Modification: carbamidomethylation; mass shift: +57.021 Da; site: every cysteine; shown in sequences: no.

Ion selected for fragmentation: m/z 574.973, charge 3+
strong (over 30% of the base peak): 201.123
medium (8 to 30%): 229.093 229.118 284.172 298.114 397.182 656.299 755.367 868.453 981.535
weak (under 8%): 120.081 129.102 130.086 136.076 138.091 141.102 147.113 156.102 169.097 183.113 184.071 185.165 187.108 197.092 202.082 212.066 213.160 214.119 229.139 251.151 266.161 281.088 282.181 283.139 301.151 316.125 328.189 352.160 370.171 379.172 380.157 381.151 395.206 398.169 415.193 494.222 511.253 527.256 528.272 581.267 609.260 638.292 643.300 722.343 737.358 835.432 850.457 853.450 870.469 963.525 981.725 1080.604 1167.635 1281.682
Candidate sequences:
- DLVNNSVLLVENEHK (prob. 99%)
PTMs: none
Chemical formula: C74H123N21O26
Backbone bonds with an ion: 12 of 14
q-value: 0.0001
Protein match: ATP-dependent protease ATPase subunit HslU (hslU, O25254)
Protein positions: 104-118
Species: Helicobacter pylori
Interpreted peaks:
147.113  y1
284.172  y2
527.256  y4
656.299  y5
755.367  y6
868.453  y7
981.535  y8
1080.604  y9
1167.635  y10
1281.682  y11
229.118  b2
328.189  b3
643.300  b6
129.102  y1-H2O
130.086  y1-NH3
266.161  y2-H2O
395.206  y3-H2O
638.292  y5-H2O
737.358  y6-H2O
963.525  y8-H2O
201.123  a2
169.097  int. SV-H2O
184.071  int. NS-H2O
185.165  int. LV-CO
187.108  int. SV
202.082  int. NS
213.160  int. LV
214.119  int. VN
229.093  int. NN
283.139  int. NSV-H2O
298.114  int. NNS-H2O
301.151  int. NSV
316.125  int. NNS
381.151  int. NEH
415.193  int. VNNS

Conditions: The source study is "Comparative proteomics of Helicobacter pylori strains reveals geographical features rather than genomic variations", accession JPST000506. The sample: organism: Helicobacter pylori. The peptides result from digestion with trypsin.